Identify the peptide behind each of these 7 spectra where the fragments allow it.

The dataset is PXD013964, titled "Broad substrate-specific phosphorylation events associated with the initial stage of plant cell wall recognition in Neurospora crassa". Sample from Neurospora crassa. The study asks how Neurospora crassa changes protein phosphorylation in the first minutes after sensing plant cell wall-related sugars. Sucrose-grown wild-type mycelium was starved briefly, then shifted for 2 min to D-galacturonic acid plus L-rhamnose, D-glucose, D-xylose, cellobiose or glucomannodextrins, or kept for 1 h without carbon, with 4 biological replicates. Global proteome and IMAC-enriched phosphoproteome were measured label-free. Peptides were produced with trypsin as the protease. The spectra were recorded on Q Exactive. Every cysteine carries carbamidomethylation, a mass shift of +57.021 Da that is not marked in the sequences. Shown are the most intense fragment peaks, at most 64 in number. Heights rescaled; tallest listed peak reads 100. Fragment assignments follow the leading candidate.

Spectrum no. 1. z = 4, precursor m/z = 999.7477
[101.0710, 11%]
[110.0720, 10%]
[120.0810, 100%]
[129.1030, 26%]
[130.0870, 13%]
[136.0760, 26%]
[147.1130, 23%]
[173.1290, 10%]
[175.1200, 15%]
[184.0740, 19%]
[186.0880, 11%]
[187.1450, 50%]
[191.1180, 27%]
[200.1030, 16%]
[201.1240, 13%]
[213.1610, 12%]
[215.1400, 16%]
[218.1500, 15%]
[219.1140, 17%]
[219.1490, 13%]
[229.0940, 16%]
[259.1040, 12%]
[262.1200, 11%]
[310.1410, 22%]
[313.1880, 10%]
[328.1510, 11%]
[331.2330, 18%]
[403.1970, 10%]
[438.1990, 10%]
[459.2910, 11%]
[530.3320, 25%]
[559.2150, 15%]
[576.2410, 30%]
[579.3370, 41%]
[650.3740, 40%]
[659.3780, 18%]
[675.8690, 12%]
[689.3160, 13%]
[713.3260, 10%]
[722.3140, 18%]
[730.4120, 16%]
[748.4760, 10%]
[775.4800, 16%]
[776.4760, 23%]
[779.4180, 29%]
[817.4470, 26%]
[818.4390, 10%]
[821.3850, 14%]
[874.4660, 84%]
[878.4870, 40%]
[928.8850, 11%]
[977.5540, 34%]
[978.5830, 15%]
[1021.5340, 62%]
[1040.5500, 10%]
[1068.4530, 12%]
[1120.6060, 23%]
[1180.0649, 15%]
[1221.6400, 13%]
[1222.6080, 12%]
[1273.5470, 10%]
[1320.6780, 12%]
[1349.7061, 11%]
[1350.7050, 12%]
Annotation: 101.0710: Imm-Q, 110.0720: Imm-H, 120.0810: Imm-F, 129.1030: y1-H2O, 130.0870: y1-NH3, 136.0760: Imm-Y, 147.1130: y1, 191.1180: a2, 200.1030: AQ internal, 201.1240: y2-NH3, 213.1610: VL internal, 218.1500: y2, 219.1140: b2, 229.0940: NN internal, 262.1200: FN internal, 310.1410: PET-H2O internal, 313.1880: AQL internal, 328.1510: PET internal, 331.2330: y3, 459.2910: y4, 530.3320: y5, 559.2150: b5-NH3, 576.2410: b5, 659.3780: y6, 689.3160: b6, 722.3140: b19 3+, 730.4120: y7, 817.4470: y8, 874.4660: y9, 1021.5340: y10, 1120.6060: y11, 1273.5470: b23-NH3 2+
Match: AFNNELGTSYAPFEYHGHEAPETVLVVFGSAEAQLAK via the M+2 peak
Est. probability: 0.90
Not ruled out: none found
Order not shown by the fragments: A1-F2, N3-E5, G7-E19, A20-V26

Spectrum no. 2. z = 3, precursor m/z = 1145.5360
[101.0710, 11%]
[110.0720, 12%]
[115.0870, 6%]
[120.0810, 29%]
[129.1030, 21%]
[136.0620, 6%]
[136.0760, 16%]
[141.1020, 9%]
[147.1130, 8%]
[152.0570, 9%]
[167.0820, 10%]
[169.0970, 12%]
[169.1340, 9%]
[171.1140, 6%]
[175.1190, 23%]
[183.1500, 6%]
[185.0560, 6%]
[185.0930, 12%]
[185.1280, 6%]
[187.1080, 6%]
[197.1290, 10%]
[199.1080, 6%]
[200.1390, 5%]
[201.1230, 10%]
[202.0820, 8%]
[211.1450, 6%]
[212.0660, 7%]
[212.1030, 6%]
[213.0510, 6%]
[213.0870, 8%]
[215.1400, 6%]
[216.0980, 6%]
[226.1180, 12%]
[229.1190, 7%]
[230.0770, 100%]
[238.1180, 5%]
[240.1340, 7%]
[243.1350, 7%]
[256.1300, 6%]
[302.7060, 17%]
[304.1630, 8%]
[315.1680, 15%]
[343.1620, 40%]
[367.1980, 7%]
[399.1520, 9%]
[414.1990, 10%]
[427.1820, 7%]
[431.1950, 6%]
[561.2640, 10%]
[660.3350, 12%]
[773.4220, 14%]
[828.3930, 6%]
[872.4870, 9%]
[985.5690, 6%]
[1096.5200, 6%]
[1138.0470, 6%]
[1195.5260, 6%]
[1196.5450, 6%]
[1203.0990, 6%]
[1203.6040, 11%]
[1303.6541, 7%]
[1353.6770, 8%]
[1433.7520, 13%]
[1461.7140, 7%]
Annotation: 101.0710: Imm-Q, 110.0720: Imm-H, 175.1190: y1, 202.0820: a2, 212.0660: b2-H2O, 213.0510: b2-NH3, 230.0770: b2, 315.1680: a3, 343.1620: b3, 414.1990: b4, 1203.0990: y22-H3PO4 2+, 1203.6040: y22-H3PO4 2+ isotope, 1353.6770: y25-H3PO4 2+
Match: DNIASQTSILPVVEEAAEGRSSTEQQVHNS[Phospho]R via the M+2 peak
Est. probability: 0.30
Not ruled out: DNIASQTSILPVVEEAAEGRS[Phospho]STEQQVHNSR via the M+2 peak (confidence 0.10); DNIASQTSILPVVEEAAEGRSS[Phospho]TEQQVHNSR via the M+2 peak (confidence 0.10); DNIASQTSILPVVEEAAEGRSST[Phospho]EQQVHNSR via the M+2 peak (confidence 0.05); anything else (confidence 0.45)
Localization is not certain.

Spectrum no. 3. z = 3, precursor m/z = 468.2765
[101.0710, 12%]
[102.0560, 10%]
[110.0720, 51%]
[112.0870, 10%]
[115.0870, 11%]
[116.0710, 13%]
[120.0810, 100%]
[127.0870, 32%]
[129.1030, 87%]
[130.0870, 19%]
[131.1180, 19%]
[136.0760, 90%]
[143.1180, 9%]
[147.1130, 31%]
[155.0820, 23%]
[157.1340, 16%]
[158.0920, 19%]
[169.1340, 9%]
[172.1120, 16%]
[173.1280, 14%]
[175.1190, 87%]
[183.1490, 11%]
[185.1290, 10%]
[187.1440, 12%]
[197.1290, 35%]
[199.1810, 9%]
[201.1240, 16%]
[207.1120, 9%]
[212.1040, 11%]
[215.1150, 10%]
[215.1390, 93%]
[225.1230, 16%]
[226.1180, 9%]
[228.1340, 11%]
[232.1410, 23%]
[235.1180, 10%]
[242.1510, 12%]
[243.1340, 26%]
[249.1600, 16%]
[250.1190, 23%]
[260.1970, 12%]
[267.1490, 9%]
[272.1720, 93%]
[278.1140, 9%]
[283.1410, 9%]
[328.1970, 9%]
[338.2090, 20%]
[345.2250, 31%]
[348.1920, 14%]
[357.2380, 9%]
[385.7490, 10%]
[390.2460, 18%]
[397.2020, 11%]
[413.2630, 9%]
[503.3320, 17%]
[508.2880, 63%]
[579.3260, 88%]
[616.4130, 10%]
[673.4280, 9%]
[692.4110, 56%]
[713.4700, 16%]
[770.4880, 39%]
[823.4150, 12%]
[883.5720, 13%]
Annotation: 101.0710: Imm-Q, 112.0870: Imm-R-NH3, 136.0760: Imm-Y, 158.0920: y1-NH3, 175.1190: y1, 225.1230: b2-NH3, 242.1510: b2, 328.1970: a3, 357.2380: y6 2+, 385.7490: y7 2+, 390.2460: y3, 503.3320: y4, 616.4130: y5, 713.4700: y6, 770.4880: y7, 883.5720: y8
Match: LQNYLGPLISKR via the M+1 peak
Est. probability: 0.90
Not ruled out: none found
Order not shown by the fragments: L1-Q2, N3-Y4, S10-K11

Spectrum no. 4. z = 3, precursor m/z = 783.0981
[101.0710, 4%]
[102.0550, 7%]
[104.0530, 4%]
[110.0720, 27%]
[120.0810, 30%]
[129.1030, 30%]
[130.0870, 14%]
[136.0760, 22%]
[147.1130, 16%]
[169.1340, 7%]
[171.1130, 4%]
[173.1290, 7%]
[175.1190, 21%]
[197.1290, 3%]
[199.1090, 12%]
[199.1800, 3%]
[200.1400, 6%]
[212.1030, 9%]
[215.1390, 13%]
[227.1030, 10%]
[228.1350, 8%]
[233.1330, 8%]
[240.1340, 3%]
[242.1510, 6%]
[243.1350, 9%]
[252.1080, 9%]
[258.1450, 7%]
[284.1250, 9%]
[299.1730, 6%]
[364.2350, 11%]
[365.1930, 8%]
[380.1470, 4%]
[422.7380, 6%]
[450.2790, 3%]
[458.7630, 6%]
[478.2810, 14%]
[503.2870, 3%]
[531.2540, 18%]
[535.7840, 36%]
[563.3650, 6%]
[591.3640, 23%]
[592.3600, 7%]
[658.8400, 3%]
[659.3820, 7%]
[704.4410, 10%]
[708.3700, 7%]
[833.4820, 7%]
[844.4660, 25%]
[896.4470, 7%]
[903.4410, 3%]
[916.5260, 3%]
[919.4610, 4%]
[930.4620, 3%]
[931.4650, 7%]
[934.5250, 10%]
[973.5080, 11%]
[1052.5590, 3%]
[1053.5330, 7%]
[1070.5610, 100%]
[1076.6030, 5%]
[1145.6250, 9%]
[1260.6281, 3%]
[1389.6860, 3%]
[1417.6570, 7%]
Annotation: 101.0710: Imm-Q, 102.0550: Imm-E, 110.0720: Imm-H, 175.1190: y1, 199.1090: PE-CO internal, 199.1800: a2, 200.1400: y3-NH3 2+, 215.1390: IE-CO internal, 227.1030: PE internal, 228.1350: NI internal, 243.1350: IE internal, 252.1080: HN internal, 284.1250: PEG internal, 364.2350: b3, 365.1930: IHN internal, 422.7380: y7 2+, 458.7630: b8-H2O 2+, 478.2810: b4, 503.2870: b9 2+, 535.7840: y9 2+, 563.3650: a5, 591.3640: b5, 659.3820: y5, 704.4410: b6, 833.4820: b7, 844.4660: y7, 916.5260: b8-H2O, 934.5250: b8, 973.5080: y8, 1052.5590: y9-H2O, 1053.5330: y9-NH3, 1070.5610: y9, 1076.6030: b10, 1145.6250: b11-H2O
Match: LIHNIIETAASIPEGQNELKR via the M+1 peak
Est. probability: 0.99
Not ruled out: none found
Order not shown by the fragments: L1-H3, S11-I12, G15-Q16, N17-K20

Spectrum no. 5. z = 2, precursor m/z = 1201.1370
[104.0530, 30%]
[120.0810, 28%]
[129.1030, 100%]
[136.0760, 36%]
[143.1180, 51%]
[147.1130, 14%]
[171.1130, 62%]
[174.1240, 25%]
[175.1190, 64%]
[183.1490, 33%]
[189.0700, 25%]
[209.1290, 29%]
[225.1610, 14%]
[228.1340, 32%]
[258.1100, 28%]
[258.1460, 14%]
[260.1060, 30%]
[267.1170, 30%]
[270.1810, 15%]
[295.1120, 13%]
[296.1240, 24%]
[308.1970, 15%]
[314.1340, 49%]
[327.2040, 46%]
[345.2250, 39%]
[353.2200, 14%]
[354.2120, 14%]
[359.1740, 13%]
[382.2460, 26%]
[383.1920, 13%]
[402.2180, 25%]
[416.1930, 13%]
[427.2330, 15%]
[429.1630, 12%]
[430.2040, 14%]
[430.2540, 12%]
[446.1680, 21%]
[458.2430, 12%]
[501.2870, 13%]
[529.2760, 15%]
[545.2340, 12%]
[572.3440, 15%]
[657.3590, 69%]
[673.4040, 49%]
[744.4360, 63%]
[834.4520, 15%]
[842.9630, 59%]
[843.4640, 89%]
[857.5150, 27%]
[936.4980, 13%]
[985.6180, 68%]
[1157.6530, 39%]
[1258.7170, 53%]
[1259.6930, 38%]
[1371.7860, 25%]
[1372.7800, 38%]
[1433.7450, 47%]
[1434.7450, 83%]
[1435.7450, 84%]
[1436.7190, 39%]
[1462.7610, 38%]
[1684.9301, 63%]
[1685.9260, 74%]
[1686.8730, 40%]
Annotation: 104.0530: Imm-M, 143.1180: a2, 171.1130: b2, 175.1190: y1, 258.1100: AAD internal, 260.1060: GMA internal, 270.1810: b3, 296.1240: DPT-H2O internal, 314.1340: DPT internal, 327.2040: b4, 345.2250: y3, 359.1740: VGMA internal, 429.1630: DPTD internal, 458.2430: b5, 501.2870: a6, 529.2760: b6, 572.3440: y5, 673.4040: y6, 744.4360: y7, 834.4520: y16-NH3 2+, 842.9630: y16 2+, 843.4640: y16 2+ isotope, 857.5150: y8, 985.6180: y9, 1157.6530: y11, 1258.7170: y12, 1371.7860: y13, 1372.7800: y13 isotope, 1684.9301: y16, 1685.9260: y16 isotope
Match: GIVGMAADPTDLTGDKLATNIGLR via the M+2 peak
Est. probability: 0.99
Not ruled out: none found
Order not shown by the fragments: G1-I2, A7-D8, P9-D11, G14-D15, N20-I21, G22-L23

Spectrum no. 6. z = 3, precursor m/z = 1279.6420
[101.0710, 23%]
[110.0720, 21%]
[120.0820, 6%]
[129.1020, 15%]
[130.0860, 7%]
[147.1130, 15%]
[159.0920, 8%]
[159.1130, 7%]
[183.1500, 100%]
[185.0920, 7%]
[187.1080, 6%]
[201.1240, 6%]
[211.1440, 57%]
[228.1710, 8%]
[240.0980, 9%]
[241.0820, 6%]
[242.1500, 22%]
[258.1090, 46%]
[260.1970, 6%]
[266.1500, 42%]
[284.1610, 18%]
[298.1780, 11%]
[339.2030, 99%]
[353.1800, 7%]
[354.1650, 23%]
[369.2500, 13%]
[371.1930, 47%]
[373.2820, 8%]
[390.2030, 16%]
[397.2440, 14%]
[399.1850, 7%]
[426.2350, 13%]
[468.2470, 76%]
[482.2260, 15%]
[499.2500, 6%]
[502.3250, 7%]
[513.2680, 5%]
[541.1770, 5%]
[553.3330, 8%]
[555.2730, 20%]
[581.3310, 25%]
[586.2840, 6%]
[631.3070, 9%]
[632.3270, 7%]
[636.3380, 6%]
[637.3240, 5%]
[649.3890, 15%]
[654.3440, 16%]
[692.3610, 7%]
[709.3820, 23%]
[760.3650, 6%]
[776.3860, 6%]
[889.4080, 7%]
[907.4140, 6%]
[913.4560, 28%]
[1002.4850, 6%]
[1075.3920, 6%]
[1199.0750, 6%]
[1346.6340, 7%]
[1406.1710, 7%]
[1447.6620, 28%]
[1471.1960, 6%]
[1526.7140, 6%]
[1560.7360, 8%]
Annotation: 101.0710: Imm-Q, 110.0720: Imm-H, 120.0820: Imm-F, 129.1020: y1-H2O, 130.0860: y1-NH3, 147.1130: y1, 159.1130: a2, 187.1080: b2, 260.1970: y2, 266.1500: b3-H2O, 284.1610: b3, 298.1780: SPI internal, 339.2030: PIQ internal, 353.1800: IQE-H2O internal, 369.2500: a4, 371.1930: IQE internal, 373.2820: y3, 397.2440: b4, 426.2350: SPIQ internal, 468.2470: PIQE internal, 499.2500: QELQ internal, 581.3310: PIQEL internal, 636.3380: b6-H2O, 637.3240: b6-NH3, 654.3440: b6, 913.4560: y7, 1447.6620: y12, 1471.1960: y26 2+, 1526.7140: y27-NH3 2+, 1560.7360: y13
Match: VSPIQELQMTTVLDANVHN[Deamidated]LAITGNFDHCQDILK via the M+1 peak
Est. probability: 0.30
Not ruled out: VSPIQELQMTTVLDANVHNLAITGNFDHCQDILK via the M+2 peak (confidence 0.30); VSPIQELQMTTVLDAN[Deamidated]VHNLAITGNFDHCQDILK via the M+1 peak (confidence 0.25); anything else (confidence 0.15)
Either deamidation, or the instrument picked a heavier isotope.

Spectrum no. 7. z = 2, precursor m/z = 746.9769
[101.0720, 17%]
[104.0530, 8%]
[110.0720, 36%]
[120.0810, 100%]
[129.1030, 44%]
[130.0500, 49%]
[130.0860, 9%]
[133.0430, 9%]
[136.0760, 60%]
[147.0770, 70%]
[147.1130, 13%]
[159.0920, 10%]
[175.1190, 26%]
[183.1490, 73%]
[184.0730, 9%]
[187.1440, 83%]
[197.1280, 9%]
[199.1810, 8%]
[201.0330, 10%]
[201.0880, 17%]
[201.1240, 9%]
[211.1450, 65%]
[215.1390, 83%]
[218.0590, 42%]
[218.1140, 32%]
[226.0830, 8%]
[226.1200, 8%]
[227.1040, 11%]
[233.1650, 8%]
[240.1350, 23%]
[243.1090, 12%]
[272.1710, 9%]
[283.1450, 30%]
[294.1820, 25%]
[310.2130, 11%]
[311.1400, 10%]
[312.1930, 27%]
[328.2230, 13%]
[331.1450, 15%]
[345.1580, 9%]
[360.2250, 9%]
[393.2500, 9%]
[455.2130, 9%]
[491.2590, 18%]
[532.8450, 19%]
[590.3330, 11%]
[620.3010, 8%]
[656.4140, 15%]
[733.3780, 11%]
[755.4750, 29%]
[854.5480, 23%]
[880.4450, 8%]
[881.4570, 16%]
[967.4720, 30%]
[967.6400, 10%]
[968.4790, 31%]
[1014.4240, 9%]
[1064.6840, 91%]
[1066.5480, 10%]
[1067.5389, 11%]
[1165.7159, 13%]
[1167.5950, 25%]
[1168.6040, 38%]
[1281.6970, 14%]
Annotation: 175.1190: y1, 187.1440: a2, 197.1280: b2-H2O, 215.1390: b2, 272.1710: y2, 294.1820: LTP-H2O internal, 310.2130: b3-H2O, 312.1930: LTP internal, 328.2230: b3, 532.8450: y9 2+, 656.4140: y5, 755.4750: y6, 854.5480: y7, 967.6400: y8, 1064.6840: y9, 1165.7159: y10
Match: TLLTPLVVE[Methyl]KLPR
Est. probability: 0.75
Not ruled out: TLLTPLVVEK[Methyl]LPR (confidence 0.10)
Localization is not certain.